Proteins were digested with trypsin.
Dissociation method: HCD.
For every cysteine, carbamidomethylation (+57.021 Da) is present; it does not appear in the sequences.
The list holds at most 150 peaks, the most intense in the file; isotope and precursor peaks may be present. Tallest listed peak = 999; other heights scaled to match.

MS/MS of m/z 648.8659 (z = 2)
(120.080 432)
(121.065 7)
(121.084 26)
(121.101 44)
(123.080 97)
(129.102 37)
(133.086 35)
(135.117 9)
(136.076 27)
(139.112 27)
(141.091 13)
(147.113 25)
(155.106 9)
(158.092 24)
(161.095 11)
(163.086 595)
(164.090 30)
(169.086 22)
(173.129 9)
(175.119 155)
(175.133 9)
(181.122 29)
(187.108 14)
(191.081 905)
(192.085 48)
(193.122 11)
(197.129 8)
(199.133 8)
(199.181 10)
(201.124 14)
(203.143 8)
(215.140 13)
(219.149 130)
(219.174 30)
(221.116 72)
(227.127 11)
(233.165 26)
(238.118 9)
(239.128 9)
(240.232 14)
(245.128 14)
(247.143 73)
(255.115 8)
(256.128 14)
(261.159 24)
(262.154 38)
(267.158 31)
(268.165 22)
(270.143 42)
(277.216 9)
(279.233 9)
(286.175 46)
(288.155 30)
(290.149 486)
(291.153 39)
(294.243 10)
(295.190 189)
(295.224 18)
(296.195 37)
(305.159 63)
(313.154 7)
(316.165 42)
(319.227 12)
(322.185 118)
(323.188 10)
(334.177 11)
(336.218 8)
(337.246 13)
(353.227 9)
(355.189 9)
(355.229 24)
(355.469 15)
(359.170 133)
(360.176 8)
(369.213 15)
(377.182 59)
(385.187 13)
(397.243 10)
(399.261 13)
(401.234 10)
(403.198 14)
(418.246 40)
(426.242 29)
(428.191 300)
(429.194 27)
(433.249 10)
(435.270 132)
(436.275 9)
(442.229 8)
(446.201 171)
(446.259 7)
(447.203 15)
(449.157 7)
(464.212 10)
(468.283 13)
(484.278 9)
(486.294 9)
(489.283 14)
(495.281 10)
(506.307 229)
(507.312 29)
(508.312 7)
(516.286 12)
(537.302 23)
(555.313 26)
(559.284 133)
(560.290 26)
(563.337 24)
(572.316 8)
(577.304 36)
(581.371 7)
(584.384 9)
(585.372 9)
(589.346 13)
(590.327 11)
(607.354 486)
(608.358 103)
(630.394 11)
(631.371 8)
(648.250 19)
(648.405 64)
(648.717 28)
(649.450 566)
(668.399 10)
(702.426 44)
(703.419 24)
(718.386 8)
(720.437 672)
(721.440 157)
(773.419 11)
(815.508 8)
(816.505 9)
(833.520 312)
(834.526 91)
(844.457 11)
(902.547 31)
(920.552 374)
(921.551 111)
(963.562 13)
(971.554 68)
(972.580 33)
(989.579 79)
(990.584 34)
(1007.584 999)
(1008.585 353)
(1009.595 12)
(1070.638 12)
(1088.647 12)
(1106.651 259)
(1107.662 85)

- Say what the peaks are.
  * 120.080 = F immonium
* 121.084 = F immonium isotope
* 158.092 = y1-NH3
* 163.086 = a1
* 164.090 = a1 isotope
* 173.129 = int. SL-CO
* 175.119 = y1
* 187.108 = int. VS
* 191.081 = b1
* 192.085 = b1 isotope
* 197.129 = int. LT-H2O
* 201.124 = int. SL
* 215.140 = int. LT
* 233.165 = int. LF-CO
* 261.159 = int. LF
* 262.154 = a2
* 268.165 = int. LTA-H2O
* 270.143 = int. SSL-H2O
* 286.175 = int. LTA
* 288.155 = int. SSL
* 290.149 = b2
* 291.153 = b2 isotope
* 305.159 = y2-NH3
* 322.185 = y2
* 323.188 = y2 isotope
* 359.170 = b3-H2O
* 360.176 = b3-H2O isotope
* 377.182 = b3
* 399.261 = int. LLTA
* 418.246 = y3-NH3
* 435.270 = y3
* 436.275 = y3 isotope
* 446.201 = b4-H2O
* 447.203 = b4-H2O isotope
* 464.212 = b4
* 489.283 = y4-NH3
* 506.307 = y4
* 507.312 = y4 isotope
* 508.312 = y4 2nd isotope
* 559.284 = b5-H2O
* 560.290 = b5-H2O isotope
* 589.346 = y5-H2O
* 590.327 = y5-NH3
* 607.354 = y5
* 608.358 = y5 isotope
* 702.426 = y6-H2O
* 720.437 = y6
* 721.440 = y6 isotope
* 773.419 = b7-H2O
* 815.508 = y7-H2O
* 833.520 = y7
* 834.526 = y7 isotope
* 844.457 = b8-H2O
* 902.547 = y8-H2O
* 920.552 = y8
* 921.551 = y8 isotope
* 989.579 = y9-H2O
* 990.584 = y9-H2O isotope
* 1007.584 = y9
* 1008.585 = y9 isotope
* 1009.595 = y9 2nd isotope
* 1088.647 = y10-H2O
* 1106.651 = y10
* 1107.662 = y10 isotope

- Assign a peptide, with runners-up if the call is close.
  (carb)-FVSSLLTALFR
Confidence: high, 99%
Other candidates: none close

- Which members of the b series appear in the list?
  b1, b2, b3 and b4.

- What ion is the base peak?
  The identity of the m/z 1007.584 peak is y9: the last 9 residues (SSLLTALFR), charge 1+.

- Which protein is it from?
  Fanconi anemia group I protein (FANCI, Q9NVI1), residues 809 to 819.

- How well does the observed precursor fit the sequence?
  That is an error of -5.0 ppm, since the calculated m/z is 648.8692.